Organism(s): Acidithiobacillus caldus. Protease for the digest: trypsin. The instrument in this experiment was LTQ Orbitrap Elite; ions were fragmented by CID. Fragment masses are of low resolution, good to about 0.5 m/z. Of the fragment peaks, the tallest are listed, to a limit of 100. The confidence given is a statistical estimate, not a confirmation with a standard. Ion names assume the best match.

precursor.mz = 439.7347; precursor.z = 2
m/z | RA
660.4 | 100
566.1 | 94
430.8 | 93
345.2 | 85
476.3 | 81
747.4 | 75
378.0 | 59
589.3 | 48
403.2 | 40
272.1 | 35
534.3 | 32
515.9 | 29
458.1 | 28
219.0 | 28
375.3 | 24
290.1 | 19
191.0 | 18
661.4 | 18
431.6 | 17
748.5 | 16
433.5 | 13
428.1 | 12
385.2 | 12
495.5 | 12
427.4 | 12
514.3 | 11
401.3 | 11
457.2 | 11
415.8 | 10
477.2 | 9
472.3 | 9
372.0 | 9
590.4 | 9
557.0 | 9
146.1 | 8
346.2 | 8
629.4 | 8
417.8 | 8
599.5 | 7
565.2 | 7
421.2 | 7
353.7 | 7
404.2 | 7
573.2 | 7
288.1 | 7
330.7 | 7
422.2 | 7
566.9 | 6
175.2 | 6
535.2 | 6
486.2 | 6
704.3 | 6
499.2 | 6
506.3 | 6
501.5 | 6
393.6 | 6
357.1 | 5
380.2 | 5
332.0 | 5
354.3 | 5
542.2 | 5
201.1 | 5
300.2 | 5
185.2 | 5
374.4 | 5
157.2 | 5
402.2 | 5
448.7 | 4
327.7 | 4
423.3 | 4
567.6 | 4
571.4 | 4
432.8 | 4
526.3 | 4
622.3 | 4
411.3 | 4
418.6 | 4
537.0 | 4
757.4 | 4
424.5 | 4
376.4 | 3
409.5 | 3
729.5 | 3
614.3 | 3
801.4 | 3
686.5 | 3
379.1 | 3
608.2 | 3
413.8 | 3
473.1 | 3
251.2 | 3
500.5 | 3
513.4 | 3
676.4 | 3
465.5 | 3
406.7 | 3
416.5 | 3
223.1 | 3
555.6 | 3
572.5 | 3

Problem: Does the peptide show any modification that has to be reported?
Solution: No, none.

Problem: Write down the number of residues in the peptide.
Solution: Length: 8 residues.

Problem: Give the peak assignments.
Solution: y2 (288.1), y3 (345.2), y4 (476.3), y5 (589.3), y6 (660.4), y7 (747.4), b2 (219.0), b3 (290.1), b4 (403.2), b5 (534.3), b7 (704.3), b2-H2O (201.1), b3-H2O (272.1), b4-H2O (385.2), a2 (191.0), p-H2O^2+ (430.8), b4 13C (404.2), y4 13C (477.2), b5 13C (535.2), y5 13C (590.4), y6 13C (661.4), y7 13C (748.5)

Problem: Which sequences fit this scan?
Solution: MSALMGLR - confident